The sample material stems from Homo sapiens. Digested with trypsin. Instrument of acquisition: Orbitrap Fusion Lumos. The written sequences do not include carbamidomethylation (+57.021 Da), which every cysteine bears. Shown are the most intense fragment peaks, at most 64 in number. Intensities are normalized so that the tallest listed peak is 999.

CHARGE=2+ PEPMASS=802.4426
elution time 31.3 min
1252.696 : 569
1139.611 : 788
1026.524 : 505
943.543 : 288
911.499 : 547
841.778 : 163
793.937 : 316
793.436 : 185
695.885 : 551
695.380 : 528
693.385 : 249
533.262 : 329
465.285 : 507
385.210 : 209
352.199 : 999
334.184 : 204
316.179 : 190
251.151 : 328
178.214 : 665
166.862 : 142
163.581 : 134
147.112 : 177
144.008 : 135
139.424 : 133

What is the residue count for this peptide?
13 amino acid residues.

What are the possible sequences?
* LTHLIDHLKEQEK - almost certain, 99%

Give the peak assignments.
147.11 y1+ | 533.26 y4+ | 911.50 y7+ | 1026.52 y8+ | 1139.61 y9+ | 1252.70 y10+ | 695.38 y11++ | 352.20 b3+ | 465.29 b4+ | 943.54 b8+ | 334.18 b3-H2O+ | 793.44 prec-H2O++ | 793.94 prec-NH3++ | 251.15 internal HL | 695.89 y11++ isotope

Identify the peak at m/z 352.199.
The peak at m/z 352.199 comes from b3+, that is, the first 3 residues (LTH), charge 1+.

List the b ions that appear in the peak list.
b3, b4 and b8.